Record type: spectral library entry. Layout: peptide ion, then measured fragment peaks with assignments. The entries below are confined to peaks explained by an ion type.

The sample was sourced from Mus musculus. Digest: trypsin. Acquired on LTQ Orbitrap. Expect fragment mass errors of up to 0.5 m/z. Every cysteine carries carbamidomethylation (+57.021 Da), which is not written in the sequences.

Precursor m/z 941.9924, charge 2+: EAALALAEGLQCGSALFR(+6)
328.3 Th, 39 "y2"
438.2 Th, 13 "b5-H2O"
441.4 Th, 61 "y3"
512.4 Th, 47 "y4"
569.5 Th, 14 "b6"
599.5 Th, 35 "y5"
656.5 Th, 34 "y6"
751.4 Th, 15 "b8-H2O"
769.4 Th, 36 "b8"
816.5 Th, 100 "y7"
826.5 Th, 23 "b9"
842.0 Th, 13 "y16^2+"
868.5 Th, 19 "y17-H2O^2+"
926.6 Th, 30 "y8-H2O"
933.3 Th, 14 "p-H2O^2+"
1057.7 Th, 24 "y9"
1067.5 Th, 60 "b11"
1096.7 Th, 12 "y10-H2O"
1114.8 Th, 85 "y10"
1227.5 Th, 53 "b12"
1243.7 Th, 50 "y11"
1284.4 Th, 24 "b13"
1314.3 Th, 34 "y12"
1371.7 Th, 51 "b14"
1424.7 Th, 56 "b15-H2O"
1427.8 Th, 12 "y13"
1537.7 Th, 17 "b16-H2O"
1555.7 Th, 94 "b16"
Certainty: 0.99